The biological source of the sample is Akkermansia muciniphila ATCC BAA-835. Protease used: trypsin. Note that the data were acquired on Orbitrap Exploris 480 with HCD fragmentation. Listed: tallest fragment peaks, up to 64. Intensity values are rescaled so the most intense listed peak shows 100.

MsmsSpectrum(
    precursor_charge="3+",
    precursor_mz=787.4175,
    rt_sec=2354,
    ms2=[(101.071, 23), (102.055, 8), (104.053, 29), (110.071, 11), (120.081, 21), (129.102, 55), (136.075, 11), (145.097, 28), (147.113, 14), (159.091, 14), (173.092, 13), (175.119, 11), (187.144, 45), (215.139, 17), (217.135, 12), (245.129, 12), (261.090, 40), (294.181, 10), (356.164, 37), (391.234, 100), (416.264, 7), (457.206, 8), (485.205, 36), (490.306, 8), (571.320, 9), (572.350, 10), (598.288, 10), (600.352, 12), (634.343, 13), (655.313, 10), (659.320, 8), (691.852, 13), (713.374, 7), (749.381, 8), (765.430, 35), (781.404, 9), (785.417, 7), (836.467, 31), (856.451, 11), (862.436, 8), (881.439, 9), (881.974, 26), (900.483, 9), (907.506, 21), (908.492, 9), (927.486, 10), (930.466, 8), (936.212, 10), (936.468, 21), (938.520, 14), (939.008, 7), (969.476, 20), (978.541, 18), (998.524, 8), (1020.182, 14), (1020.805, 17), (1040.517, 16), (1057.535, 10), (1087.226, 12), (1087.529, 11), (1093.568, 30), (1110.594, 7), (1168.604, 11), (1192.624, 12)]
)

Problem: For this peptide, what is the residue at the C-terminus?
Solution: Lysine [K].

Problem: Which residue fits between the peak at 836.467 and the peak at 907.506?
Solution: The residue matching the gap of 71.039 is alanine (A), residue mass 71.037.

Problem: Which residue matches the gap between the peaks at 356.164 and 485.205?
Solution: A difference of 129.041 is observed; it matches glutamate (E), residue mass 129.043.

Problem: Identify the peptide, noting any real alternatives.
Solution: (-17.03)-QIMELGAKDAKVDAAAGAFVPFK, 0.99

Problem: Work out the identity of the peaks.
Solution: 101.071 immonium Q; 102.055 immonium E; 104.053 immonium M; 120.081 immonium F; 129.102 y1-H2O; 147.113 y1; 217.135 int PF-CO; 245.129 int PF; 261.090 int ME; 294.181 y2; 356.164 b3; 391.234 y3; 485.205 b4; 490.306 y4; 598.288 b5; 634.343 b12++; 655.313 b6; 691.852 b13++; 765.430 y7; 836.467 y8; 862.436 b18++; 881.974 y18++; 907.506 y9; 938.520 y19++; 969.476 b9; 978.541 y10; 1040.517 b10; 1093.568 y11; 1168.604 b11

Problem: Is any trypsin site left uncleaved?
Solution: Uncut after K8 and K11; total 2.

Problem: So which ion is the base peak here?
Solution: m/z 391.234 represents y3, namely the last 3 residues (PFK), charge 1+.